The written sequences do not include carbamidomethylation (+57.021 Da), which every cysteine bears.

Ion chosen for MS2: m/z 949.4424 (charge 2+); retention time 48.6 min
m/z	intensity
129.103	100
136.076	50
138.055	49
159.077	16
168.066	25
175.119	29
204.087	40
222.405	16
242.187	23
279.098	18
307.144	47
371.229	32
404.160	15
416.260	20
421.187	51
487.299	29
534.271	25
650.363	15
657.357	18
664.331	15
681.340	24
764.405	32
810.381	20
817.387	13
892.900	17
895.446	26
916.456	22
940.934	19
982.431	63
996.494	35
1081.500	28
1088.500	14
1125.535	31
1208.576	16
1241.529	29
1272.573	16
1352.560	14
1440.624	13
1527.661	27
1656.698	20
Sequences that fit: {"LKESAQCVGDEFLNCK": "confident, 99%"}
Molecular formula: C79H128N22O28S2; Calculated mass: 1896.8710 Da; Matched intensity: 58%; Bonds covered: 12 of 15; Source protein: Sorting nexin-8 (SNX8, Q9Y5X2); Taxon: Homo sapiens; Order not fixed by the main ion series: A5-Q6, G9-D10, C15-K16
Fragment annotation:
* 307.144 = y2
* 421.187 = y3
* 534.271 = y4
* 681.340 = y5
* 810.381 = y6
* 982.431 = y8
* 1081.500 = y9
* 1241.529 = y10
* 1440.624 = y12
* 1527.661 = y13
* 1656.698 = y14
* 892.900 = y15(2+)
* 242.187 = b2
* 371.229 = b3
* 657.357 = b6
* 817.387 = b7
* 916.456 = b8
* 1088.500 = b10
* 129.103 = y1-18
* 404.160 = y3-17
* 1352.560 = y11-17
* 940.934 = p-17(2+)
* 159.077 = internal SA

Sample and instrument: Origin (species): Homo sapiens. Experimental condition: material: kidney tissue; method: LC-MS/MS, Q Exactive HF. Digestion protease: trypsin. The fragments were produced by HCD.